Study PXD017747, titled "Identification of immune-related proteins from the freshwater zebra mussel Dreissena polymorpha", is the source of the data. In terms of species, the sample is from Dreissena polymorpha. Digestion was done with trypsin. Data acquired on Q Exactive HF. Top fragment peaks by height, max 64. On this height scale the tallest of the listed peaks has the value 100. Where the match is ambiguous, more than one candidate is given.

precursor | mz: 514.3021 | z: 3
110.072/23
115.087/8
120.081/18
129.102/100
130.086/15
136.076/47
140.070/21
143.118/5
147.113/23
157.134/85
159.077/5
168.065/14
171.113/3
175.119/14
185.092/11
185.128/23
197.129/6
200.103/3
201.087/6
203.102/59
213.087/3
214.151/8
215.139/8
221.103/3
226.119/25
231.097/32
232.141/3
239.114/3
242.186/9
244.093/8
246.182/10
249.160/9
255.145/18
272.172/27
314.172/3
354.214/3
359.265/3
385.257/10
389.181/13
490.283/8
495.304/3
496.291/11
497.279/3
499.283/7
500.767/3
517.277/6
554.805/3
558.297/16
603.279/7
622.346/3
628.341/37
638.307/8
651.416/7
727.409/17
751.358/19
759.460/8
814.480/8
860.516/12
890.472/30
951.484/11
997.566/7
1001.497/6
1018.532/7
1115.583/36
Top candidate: AIIKPQYVDQIPR (0.99)
Modified residues: none
Calculated mass: 1539.8773 Da
Mass error: +4.6 ppm
Intensity explained: 49%
Protein: ATP-binding cassette sub-family E member 1 (DPMN_111831, A0A9D4KFP3)
Residues: 176-188
Measured neutral mass: 1539.884 Da
Assigned peaks:
mz,ion
175.119,y1
272.172,y2
385.257,y3
628.341,y5
727.409,y6
890.472,y7
1018.532,y8
1115.583,y9
558.297,y9²⁺
622.346,y10²⁺
185.128,b2
651.416,b6
814.480,b7
255.145,y2-NH3
495.304,y4-H2O
496.291,y4-NH3
1001.497,y8-NH3
500.767,y8-H2O²⁺
157.134,a2
226.119,int. PQ
242.186,int. IK
244.093,int. DQ
354.214,int. KPQ
389.181,int. PQY
517.277,int. KPQY
603.279,int. PQYVD
136.076,immonium Y